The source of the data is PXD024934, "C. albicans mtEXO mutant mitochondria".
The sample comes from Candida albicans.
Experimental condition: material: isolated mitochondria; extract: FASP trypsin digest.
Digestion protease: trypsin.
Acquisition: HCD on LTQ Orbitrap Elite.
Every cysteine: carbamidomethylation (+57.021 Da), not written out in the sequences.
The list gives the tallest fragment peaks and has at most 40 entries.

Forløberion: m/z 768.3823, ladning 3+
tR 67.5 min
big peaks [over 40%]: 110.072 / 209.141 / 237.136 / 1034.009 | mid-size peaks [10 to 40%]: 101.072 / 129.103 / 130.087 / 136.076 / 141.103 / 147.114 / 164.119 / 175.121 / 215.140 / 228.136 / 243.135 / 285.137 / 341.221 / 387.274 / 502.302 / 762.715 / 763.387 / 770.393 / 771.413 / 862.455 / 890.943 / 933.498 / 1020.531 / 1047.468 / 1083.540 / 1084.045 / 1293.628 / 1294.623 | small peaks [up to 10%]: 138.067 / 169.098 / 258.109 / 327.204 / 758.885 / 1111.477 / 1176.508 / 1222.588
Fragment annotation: 175.121 [y1 +R], 387.274 [y3 +IV], 502.302 [y4 +D], 890.943 [y16^2+], 1034.009 [y19^2+ +GTQ], 1083.540 [y20^2+ +V], 237.136 [b2 +HV], 209.141 [a2], 762.715 [prec-17^3+], 101.072 [immonium Q], 110.072 [immonium H], 1084.045 [y20^2+ isotope]
Rank 1: HVGTQCMVTTGGTSLRDDIVR, probability 90%
PTMs: only the fixed ones
Formula: C93H159N31O33S2
Error: +4.0 ppm
Bond coverage: 6 of 20
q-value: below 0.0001
Protein match: ATP-dependent RNA helicase DHH1 (DHH1, Q5AAW3)
Measured neutral mass: 2302.125 Da
Residues whose order the peaks leave open: G3-Q5, C6-D17, I19-V20